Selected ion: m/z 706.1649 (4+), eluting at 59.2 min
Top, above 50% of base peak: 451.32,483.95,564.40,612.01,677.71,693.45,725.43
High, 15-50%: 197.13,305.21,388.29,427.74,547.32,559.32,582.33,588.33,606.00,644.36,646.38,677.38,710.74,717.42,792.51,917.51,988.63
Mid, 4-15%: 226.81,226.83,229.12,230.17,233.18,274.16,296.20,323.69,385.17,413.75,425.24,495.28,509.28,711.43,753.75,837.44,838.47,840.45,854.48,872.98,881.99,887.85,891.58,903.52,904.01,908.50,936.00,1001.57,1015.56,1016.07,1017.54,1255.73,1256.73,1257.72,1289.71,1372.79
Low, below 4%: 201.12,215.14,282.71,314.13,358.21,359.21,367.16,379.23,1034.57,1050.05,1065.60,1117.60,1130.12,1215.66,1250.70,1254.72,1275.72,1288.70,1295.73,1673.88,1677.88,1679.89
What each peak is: y1 (451.32), y2 (564.40), y2^2+ (282.71), y3 (693.45), y4 (792.51), y5 (891.58), y6 (988.63), y10 (1372.79), b2 (547.32), b3 (646.38), b4 (717.42), b5 (854.48), b5^2+ (427.74), b6 (1017.54), b6^2+ (509.28), b7^2+ (725.43), b7^3+ (483.95), b9^2+ (838.47), b9^3+ (559.32), b10^2+ (881.99), b10^3+ (588.33), b11^2+ (917.51), b11^3+ (612.01), b12^3+ (644.36), b13^2+ (1015.56), b13^3+ (677.38), b10-H2O^2+ (872.98), b11-H2O^2+ (908.50), int PV (197.13), int VE-CO (201.12), int VE (229.12), int PVV (296.20), int PES (314.13), int PESA (385.17), int PVVE (425.24), cleaved tag (305.21), b13^3+ iso1 (677.71), b13^2+ iso1 (1016.07)
Match: [TMTpro]-NQVAHYK[TMTpro]PESAPVVEIK[TMTpro]
Conf.: 0.99
Alternatives: none close
PTMs: a TMTpro tag on the N-terminus, a TMTpro tag on K7 and a TMTpro tag on K17 | Monoisotopic mass: 2820.6319 Da | Precursor mass error: -0.5 ppm | Matched intensity: 77% | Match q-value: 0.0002 | Order not shown by the fragments: N1-Q2, P8-E9

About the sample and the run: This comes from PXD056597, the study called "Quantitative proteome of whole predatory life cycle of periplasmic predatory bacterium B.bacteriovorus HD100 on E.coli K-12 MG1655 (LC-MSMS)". organism=Bdellovibrio bacteriovorus HD100. Sample conditions: strain: HD100 and K-12 MG1655; material: cell pellet; genotype: wild type; medium: Ca/HEPES buffer. Digest: trypsin. Source instrument: Orbitrap Fusion Lumos.